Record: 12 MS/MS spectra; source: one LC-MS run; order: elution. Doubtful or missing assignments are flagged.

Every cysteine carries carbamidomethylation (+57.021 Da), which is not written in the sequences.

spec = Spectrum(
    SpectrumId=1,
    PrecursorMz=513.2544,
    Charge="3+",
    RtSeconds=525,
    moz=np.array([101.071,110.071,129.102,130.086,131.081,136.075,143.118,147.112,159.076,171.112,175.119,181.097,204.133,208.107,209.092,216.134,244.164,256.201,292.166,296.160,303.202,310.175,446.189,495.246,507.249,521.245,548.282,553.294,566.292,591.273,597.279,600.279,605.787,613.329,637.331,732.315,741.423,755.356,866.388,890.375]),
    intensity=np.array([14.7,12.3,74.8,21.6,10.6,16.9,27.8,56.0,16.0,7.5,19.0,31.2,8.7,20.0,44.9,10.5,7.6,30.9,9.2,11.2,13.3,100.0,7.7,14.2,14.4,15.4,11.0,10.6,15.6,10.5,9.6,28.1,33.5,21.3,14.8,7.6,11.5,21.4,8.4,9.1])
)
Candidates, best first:
  QPIGTSAQSDKDYK - good, 90%
Fragment matches: [(147.11, "y1"), (310.18, "y2"), (553.29, "y4"), (755.36, "y6"), (521.25, "y9++"), (600.28, "y11++"), (129.10, "y1-H2O"), (130.09, "y1-NH3"), (292.17, "y2-H2O"), (866.39, "y7-NH3"), (591.27, "y11-H2O++"), (208.11, "b2-H2O"), (209.09, "b2-NH3"), (566.29, "b6-H2O"), (637.33, "b7-H2O"), (605.79, "b12-H2O++"), (101.07, "a1"), (507.25, "parent-H2O+++"), (131.08, "internal GT-CO"), (143.12, "internal IG-CO"), (159.08, "internal GT"), (171.11, "internal IG"), (446.19, "internal SDKD"), (136.08, "immonium Y")]

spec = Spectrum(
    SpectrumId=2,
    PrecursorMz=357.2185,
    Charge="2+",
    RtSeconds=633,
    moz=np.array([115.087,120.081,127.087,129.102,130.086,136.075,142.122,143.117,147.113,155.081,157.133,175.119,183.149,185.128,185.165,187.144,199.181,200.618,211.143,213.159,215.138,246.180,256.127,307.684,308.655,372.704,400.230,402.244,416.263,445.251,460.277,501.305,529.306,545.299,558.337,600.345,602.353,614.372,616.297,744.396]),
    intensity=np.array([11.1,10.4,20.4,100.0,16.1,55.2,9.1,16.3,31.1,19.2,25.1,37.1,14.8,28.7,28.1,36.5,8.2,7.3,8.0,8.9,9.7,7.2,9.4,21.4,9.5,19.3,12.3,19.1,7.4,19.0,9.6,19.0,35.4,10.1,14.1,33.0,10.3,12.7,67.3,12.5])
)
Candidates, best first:
  IAGPISR - good, 90%
Fragment matches: [(175.12, "y1"), (529.31, "y5"), (600.35, "y6"), (185.13, "b2"), (157.13, "a2")]

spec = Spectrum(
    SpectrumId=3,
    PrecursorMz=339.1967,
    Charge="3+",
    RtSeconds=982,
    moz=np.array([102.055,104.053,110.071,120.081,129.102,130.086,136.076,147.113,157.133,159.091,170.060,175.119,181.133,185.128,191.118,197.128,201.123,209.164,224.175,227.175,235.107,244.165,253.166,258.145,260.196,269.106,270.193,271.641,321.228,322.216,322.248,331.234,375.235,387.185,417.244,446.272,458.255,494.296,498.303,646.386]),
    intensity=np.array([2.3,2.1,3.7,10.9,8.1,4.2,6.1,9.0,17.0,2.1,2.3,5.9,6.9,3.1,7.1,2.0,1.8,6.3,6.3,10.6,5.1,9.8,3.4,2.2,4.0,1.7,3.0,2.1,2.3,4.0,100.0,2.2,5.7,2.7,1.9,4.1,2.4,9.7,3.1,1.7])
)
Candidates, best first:
  LRVELEEK - good, 90%
Fragment matches: [(147.11, "y1"), (270.19, "b2"), (498.30, "b4"), (129.10, "y1-H2O"), (130.09, "y1-NH3"), (258.15, "y2-H2O"), (387.19, "y3-H2O"), (253.17, "b2-NH3"), (102.06, "immonium E")]

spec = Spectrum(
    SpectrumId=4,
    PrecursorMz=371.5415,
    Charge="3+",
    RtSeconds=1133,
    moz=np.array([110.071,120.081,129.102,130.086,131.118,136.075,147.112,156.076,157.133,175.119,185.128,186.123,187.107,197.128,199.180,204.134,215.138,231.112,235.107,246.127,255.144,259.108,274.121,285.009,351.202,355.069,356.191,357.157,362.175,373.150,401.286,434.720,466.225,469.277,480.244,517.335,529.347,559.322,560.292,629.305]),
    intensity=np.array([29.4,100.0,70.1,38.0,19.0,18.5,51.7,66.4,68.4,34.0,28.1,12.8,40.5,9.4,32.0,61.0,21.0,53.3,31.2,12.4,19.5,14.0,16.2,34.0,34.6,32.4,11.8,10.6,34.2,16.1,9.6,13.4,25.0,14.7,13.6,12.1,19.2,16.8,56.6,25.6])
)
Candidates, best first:
  LLECIHTVK - tentative, 60%
Fragment matches: [(147.11, "y1"), (129.10, "y1-H2O"), (130.09, "y1-NH3"), (434.72, "y7-H2O++"), (199.18, "a2"), (110.07, "immonium H")]

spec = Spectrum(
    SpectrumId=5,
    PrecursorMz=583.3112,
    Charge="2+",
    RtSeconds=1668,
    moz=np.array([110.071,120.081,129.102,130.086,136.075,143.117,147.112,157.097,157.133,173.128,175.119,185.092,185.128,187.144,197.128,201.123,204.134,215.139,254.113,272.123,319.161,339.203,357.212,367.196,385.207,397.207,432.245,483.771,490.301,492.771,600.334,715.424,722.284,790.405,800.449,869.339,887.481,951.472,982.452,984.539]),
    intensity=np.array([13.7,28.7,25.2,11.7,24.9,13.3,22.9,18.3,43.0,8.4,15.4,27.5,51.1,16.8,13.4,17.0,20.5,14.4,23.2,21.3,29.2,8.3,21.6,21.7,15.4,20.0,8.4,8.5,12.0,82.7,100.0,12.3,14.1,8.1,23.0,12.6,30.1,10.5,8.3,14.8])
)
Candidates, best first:
  LTATIEDFQK - tentative, 60%
Fragment matches: [(147.11, "y1"), (951.47, "y8"), (215.14, "b2"), (129.10, "y1-H2O"), (130.09, "y1-NH3"), (197.13, "b2-H2O"), (187.14, "a2"), (120.08, "immonium F")]

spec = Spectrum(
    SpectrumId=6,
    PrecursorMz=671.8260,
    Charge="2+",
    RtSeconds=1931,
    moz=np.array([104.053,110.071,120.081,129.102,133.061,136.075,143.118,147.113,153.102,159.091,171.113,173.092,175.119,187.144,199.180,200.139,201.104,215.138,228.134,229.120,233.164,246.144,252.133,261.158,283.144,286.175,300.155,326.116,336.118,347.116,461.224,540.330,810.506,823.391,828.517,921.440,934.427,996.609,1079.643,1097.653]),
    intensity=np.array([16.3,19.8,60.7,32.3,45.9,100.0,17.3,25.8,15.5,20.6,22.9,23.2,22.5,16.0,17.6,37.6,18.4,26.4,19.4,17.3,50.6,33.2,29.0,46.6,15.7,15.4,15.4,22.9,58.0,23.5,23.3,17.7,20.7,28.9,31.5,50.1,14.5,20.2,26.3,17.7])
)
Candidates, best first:
  LFMQGYGGDLNK - good, 90%
Fragment matches: [(147.11, "y1"), (823.39, "y8"), (261.16, "b2"), (129.10, "y1-H2O"), (934.43, "y9-NH3"), (233.16, "a2"), (104.05, "immonium M"), (120.08, "immonium F"), (136.08, "immonium Y")]

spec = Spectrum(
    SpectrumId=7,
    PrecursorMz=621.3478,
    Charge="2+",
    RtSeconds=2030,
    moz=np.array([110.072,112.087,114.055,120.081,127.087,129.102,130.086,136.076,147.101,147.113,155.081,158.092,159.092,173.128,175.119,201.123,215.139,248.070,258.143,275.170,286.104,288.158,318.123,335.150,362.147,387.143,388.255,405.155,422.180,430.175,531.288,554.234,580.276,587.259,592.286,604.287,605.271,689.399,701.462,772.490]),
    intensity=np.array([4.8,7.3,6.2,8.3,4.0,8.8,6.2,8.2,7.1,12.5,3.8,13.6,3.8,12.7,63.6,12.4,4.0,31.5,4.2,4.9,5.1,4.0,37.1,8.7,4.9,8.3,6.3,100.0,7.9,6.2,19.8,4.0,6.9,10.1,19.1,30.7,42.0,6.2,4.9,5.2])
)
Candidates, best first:
  [+42.0106]-ANNQASLLLQK - good, 90%
Fragment matches: [(147.11, "y1"), (275.17, "y2"), (388.26, "y3"), (701.46, "y6"), (772.49, "y7"), (114.06, "b1"), (129.10, "y1-H2O"), (130.09, "y1-NH3"), (258.14, "y2-NH3")]

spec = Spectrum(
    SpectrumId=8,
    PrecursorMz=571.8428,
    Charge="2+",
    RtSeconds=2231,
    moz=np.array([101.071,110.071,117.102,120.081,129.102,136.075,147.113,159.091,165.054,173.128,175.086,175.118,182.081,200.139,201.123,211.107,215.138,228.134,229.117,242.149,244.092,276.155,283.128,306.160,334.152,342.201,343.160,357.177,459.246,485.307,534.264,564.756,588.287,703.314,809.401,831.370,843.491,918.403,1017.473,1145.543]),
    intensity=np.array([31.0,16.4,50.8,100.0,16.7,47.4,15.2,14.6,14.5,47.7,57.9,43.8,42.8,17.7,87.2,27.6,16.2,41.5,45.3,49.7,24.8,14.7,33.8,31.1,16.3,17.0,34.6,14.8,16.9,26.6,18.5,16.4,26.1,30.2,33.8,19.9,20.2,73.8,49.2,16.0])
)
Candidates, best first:
  SLVSSLAPLQK - good, 90%
Fragment matches: [(147.11, "y1"), (485.31, "y4"), (843.49, "y8"), (201.12, "b2"), (129.10, "y1-H2O"), (173.13, "a2"), (101.07, "immonium Q")]
Looks chimeric with: VQDILQVSQDEFHR (3+), giving y1 175.12, b2 228.13, b3 343.16, y3 459.25, y4 588.29, y5 703.31, y6 831.37, y7 918.40, y8 1017.47

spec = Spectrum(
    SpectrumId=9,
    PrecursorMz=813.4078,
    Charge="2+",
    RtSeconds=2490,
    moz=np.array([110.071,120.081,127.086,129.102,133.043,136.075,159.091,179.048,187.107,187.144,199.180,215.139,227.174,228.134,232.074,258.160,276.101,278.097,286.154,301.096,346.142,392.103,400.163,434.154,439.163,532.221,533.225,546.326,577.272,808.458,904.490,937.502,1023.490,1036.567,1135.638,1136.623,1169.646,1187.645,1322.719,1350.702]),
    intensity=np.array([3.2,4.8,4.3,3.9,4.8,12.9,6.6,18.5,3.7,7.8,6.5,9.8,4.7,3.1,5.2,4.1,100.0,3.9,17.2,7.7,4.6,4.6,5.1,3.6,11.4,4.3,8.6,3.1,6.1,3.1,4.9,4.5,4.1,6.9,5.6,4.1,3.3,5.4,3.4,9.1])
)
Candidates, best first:
  ACCVVVEYVAGGTLK - good, 90%
Fragment matches: [(546.33, "y6"), (808.46, "y8"), (937.50, "y9"), (1036.57, "y10"), (1135.64, "y11"), (232.07, "b2"), (392.10, "b3"), (129.10, "y1-H2O"), (133.04, "immonium C(cam)"), (136.08, "immonium Y")]

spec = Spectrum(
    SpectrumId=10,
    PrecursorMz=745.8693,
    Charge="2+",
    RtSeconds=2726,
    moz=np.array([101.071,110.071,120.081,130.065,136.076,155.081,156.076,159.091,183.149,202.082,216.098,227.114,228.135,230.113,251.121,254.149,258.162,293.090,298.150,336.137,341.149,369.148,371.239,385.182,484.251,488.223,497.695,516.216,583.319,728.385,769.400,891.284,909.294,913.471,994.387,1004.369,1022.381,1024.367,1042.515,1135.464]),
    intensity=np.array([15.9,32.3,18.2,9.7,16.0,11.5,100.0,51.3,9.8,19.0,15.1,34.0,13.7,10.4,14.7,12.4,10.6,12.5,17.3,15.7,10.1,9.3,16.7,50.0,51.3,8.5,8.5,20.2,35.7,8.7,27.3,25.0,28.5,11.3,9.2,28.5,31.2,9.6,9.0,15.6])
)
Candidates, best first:
  MFGLEGQLEDPVR - good, 90%
Fragment matches: [(371.24, "y3"), (728.39, "y6"), (913.47, "y8"), (1042.52, "y9"), (336.14, "b3"), (251.12, "a2"), (101.07, "immonium Q"), (120.08, "immonium F")]

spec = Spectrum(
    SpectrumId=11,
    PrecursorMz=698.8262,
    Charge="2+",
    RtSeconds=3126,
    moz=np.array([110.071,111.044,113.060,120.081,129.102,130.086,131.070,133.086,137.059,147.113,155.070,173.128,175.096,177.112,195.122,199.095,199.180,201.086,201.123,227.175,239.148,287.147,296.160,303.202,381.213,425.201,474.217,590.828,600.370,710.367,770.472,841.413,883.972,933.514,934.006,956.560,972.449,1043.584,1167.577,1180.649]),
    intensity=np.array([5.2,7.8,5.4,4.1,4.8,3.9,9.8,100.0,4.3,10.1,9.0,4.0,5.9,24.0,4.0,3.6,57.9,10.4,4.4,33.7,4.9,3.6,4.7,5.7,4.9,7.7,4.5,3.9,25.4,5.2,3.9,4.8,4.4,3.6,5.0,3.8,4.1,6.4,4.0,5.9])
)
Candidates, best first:
  [-17.0265]-QLAEMMTEVYAK - good, 90%
Fragment matches: [(147.11, "y1"), (381.21, "y3"), (710.37, "y6"), (841.41, "y7"), (972.45, "y8"), (296.16, "b3"), (425.20, "b4"), (129.10, "y1-H2O"), (130.09, "y1-NH3"), (201.12, "y2-NH3")]

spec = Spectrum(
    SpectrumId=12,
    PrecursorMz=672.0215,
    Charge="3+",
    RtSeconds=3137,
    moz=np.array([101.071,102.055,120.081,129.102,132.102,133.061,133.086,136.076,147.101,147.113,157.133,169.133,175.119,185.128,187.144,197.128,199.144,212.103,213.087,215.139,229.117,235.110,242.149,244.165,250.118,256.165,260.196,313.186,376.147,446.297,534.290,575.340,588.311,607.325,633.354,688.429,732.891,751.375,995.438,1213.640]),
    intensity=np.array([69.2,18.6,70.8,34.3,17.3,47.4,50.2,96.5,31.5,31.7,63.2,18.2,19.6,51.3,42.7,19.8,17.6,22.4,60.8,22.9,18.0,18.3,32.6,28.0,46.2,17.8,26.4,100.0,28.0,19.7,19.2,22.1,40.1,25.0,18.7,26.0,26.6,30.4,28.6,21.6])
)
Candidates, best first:
  ALQLPDYPNANELESVLK - good, 90%
Fragment matches: [(147.11, "y1"), (260.20, "y2"), (446.30, "y4"), (575.34, "y5"), (688.43, "y6"), (1213.64, "y11"), (607.33, "y11++"), (185.13, "b2"), (313.19, "b3"), (129.10, "y1-H2O"), (215.14, "y4-NH3++"), (157.13, "a2"), (101.07, "immonium Q"), (102.06, "immonium E"), (136.08, "immonium Y")]

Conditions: Sample source (organism): Arabidopsis thaliana. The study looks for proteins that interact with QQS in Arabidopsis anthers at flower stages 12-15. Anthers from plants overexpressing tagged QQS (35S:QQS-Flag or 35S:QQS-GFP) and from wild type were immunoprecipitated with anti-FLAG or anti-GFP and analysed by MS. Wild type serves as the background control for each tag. Anthers at flower stages 12-15 were collected; proteins were immunoprecipitated via the FLAG or GFP tag and analysed by LC-MS/MS on an LTQ instrument. Conditions of this sample: material: anthers; time: flower stage 12-15; genotype: wild type; extract: anti-FLAG immunoprecipitation. The enzyme used for digestion was trypsin. MS2 spectra: HCD, acquired on LTQ.